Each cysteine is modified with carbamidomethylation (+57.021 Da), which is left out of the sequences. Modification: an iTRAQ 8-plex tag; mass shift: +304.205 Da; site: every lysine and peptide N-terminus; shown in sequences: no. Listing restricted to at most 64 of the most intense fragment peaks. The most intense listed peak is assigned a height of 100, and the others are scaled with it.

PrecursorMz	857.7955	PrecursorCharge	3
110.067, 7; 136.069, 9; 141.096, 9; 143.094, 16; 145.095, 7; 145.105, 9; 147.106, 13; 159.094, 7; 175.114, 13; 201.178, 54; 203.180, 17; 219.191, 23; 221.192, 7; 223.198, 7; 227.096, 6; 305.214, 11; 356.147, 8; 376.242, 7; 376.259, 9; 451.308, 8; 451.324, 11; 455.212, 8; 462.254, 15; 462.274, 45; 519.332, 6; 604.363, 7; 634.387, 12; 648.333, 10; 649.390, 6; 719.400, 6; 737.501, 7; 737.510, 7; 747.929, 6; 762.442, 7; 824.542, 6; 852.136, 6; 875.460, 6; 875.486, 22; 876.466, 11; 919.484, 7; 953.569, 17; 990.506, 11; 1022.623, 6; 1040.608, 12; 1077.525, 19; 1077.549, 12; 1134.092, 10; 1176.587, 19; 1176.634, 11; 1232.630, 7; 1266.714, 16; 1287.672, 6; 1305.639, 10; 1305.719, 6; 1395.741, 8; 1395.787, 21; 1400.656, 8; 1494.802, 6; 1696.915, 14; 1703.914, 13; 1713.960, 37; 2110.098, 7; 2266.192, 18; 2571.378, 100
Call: KSESPEEVSDNLADSLSR 0.99
Calculated monoisotopic mass: 2570.3285 Da; Mass error: +14.1 ppm; Matched intensity: 28%; Protein match: Uncharacterized protein (Ahy_A01g001768, A0A445EPD7); Species: Arachis hypogaea; Observed mass: 2570.365 Da
Labelled peaks:
462.27	y4
648.33	y6
875.46	y8
1077.53	y10
1176.59	y11
1305.64	y12
737.51	b1
824.54	b2
953.57	b3
1040.61	b4
1266.71	b6
1395.74	b7
1494.80	b8
747.93	b8^2+
1696.92	b10
2110.10	b14
1022.62	b4-H2O
356.15	int PEE
455.21	int PEEV
305.21	cleaved tag

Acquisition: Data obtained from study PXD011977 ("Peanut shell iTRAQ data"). Biological source: Arachis hypogaea. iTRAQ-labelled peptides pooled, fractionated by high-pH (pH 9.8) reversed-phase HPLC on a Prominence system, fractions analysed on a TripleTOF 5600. The sample: run type: fraction series; material: shell; extract: high-pH reversed-phase peptide fraction; itraq channels: mixed treatment conditions. Cleavage enzyme: trypsin. Measured on TripleTOF 5600.